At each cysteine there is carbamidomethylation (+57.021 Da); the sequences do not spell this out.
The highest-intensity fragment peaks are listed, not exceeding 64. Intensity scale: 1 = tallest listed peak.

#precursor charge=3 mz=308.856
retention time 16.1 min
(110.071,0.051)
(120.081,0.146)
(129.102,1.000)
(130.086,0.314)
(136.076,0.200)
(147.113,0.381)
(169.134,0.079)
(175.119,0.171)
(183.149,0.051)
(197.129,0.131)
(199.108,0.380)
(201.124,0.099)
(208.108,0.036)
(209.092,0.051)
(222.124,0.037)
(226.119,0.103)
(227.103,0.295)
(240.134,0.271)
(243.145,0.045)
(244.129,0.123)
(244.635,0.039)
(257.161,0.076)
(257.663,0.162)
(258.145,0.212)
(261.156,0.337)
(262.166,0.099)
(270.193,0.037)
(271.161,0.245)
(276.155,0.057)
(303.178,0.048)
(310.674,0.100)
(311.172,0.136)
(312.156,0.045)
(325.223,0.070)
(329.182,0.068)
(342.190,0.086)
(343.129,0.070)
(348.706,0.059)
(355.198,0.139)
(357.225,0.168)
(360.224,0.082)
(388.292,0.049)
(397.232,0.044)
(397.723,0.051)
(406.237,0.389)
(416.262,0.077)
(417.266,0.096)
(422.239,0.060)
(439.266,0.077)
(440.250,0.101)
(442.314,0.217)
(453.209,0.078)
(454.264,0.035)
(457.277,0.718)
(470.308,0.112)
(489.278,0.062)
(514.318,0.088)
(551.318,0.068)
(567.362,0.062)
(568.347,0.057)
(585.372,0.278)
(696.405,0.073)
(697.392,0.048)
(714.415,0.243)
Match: IPEKPVNK
Estimated confidence: 99%
Could also be: none
PTMs: none
Calculated mass: 923.5440 Da
Explained intensity: 56%
Backbone bonds with an ion: 7 of 7
From protein: Rap guanine nucleotide exchange factor 1 (RAPGEF1, Q13905)
Location: 43-50
Observed mass: 923.546 Da
Residues whose order the peaks leave open: none
Peaks accounted for:
(110.071,0.051) unknown
(120.081,0.146) unknown
(129.102,1.000) y1-H2O
(130.086,0.314) y1-NH3
(136.076,0.200) unknown
(147.113,0.381) y1
(169.134,0.079) unknown
(175.119,0.171) unknown
(183.149,0.051) a2
(197.129,0.131) unknown
(199.108,0.380) unknown
(201.124,0.099) unknown
(208.108,0.036) unknown
(209.092,0.051) unknown
(222.124,0.037) unknown
(226.119,0.103) unknown
(227.103,0.295) unknown
(240.134,0.271) unknown
(243.145,0.045) y2-H2O
(244.129,0.123) y2-NH3
(244.635,0.039) unknown
(257.161,0.076) unknown
(257.663,0.162) unknown
(258.145,0.212) unknown
(261.156,0.337) y2
(262.166,0.099) unknown
(270.193,0.037) unknown
(271.161,0.245) y7^3
(276.155,0.057) unknown
(303.178,0.048) precursor-NH3^3
(310.674,0.100) unknown
(311.172,0.136) internal-PVN
(312.156,0.045) unknown
(325.223,0.070) internal-KPV
(329.182,0.068) unknown
(342.190,0.086) unknown
(343.129,0.070) unknown
(348.706,0.059) y6-H2O^2
(355.198,0.139) internal-PEK
(357.225,0.168) unknown
(360.224,0.082) y3
(388.292,0.049) unknown
(397.232,0.044) y7-H2O^2
(397.723,0.051) y7-NH3^2
(406.237,0.389) y7^2
(416.262,0.077) unknown
(417.266,0.096) unknown
(422.239,0.060) unknown
(439.266,0.077) y4-H2O
(440.250,0.101) y4-NH3
(442.314,0.217) unknown
(453.209,0.078) unknown
(454.264,0.035) internal-EKPV
(457.277,0.718) y4
(470.308,0.112) unknown
(489.278,0.062) unknown
(514.318,0.088) unknown
(551.318,0.068) internal-PEKPV
(567.362,0.062) unknown
(568.347,0.057) y5-NH3
(585.372,0.278) y5
(696.405,0.073) y6-H2O
(697.392,0.048) y6-NH3
(714.415,0.243) y6

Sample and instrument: The specimen is from Homo sapiens. Sample details: clinical group: histologically normal; time: adult; material: natural killer cells; extract: SDS-PAGE gel protein fractionation; method: gel fractionation, LTQ Orbitrap Elite; fraction: 06. Proteolysis was carried out with trypsin. The peptide ions were fragmented by HCD.